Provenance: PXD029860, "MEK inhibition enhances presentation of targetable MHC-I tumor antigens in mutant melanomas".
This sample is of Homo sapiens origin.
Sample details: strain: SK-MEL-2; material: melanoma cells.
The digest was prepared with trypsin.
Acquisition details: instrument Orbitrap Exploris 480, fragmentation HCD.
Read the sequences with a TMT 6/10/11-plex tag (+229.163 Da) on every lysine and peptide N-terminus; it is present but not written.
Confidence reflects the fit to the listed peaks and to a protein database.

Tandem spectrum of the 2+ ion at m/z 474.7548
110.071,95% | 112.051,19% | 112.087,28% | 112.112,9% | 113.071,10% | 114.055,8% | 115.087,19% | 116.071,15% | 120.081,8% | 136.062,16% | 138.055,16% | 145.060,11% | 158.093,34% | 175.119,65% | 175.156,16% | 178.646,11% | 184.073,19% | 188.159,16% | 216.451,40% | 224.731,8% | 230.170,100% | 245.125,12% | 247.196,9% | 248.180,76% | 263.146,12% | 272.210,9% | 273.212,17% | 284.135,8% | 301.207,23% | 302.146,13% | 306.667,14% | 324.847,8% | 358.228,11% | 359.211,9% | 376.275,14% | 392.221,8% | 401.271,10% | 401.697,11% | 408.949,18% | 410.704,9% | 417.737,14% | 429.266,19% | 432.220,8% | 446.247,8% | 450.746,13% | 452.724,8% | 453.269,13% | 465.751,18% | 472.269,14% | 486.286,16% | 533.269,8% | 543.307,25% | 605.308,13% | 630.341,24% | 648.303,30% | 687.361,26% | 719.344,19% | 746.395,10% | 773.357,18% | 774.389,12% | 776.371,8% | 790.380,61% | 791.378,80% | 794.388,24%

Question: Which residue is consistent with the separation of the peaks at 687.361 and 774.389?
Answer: Observed 87.028, residue mass 87.032, matched to serine (S).

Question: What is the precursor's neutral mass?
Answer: The neutral mass is 947.495 Da, from (m/z − 1.00728) × 2.

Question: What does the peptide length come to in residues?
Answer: It contains 9 residues.

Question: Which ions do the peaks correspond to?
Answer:
intact tag: 230.170
y(1): 175.119
y(1)-NH3: 158.093
y(8): 648.303
Imm-R-NH3: 112.087
b(7): 687.361
b(5): 543.307
b(6): 630.341
b(1): 301.207
b(3): 429.266
p-H2O^2: 465.751
a(1): 273.212
b(4): 486.286
y(3)-NH3: 302.146
b(8): 774.389
y(2)-NH3: 245.125
b(2): 358.228
a(3): 401.271
a(8): 746.395

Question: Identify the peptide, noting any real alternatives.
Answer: AGAGGSGSR
P(correct): 95%

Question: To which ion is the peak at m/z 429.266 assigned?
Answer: The peak at m/z 429.266 is b(3): the first 3 residues (AGA), charge 1+.

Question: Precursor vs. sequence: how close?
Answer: Compared with the calculated m/z (474.7566), the error amounts to -3.9 ppm.